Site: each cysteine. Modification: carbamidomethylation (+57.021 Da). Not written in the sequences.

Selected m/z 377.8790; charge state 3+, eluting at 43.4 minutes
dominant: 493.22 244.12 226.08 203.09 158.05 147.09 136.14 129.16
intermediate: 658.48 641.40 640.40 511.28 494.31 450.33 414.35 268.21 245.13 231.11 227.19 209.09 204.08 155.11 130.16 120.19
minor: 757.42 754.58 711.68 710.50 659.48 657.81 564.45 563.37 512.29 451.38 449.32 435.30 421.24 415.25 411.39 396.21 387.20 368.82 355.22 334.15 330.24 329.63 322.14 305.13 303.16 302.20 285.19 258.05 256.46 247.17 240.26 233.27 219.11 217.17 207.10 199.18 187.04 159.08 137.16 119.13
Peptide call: MVFPGIKDPK
Match confidence: 95%
Not ruled out: n/a
Formula: C53H86N12O13S; Theoretical neutral mass: 1130.6158 Da; Error: -0.6 ppm; Share of listed intensity explained: 49%; Source protein: C-type cytochrome (cycA, A0A1S1P5L5); Residues: 98-107; Observed mass: 1130.615 Da
Peak identities:
imm(F): 120.19
y1-H2O: 129.16
y1: 147.09
a2: 203.09
y2-H2O: 226.08
b2: 231.11
y2: 244.12
b9++: 493.22
y6-NH3: 640.40
y7: 754.58

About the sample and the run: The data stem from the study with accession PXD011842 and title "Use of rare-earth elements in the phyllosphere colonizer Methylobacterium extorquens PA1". The material is from Methylorubrum extorquens PA1. Sample conditions: strain: PA1; material: bacterial cells; setting: in planta (Arabidopsis thaliana phyllosphere). The digesting enzyme was trypsin. Instrument: Orbitrap Fusion; fragmentation: HCD. Fragment tolerance: 0.5 m/z.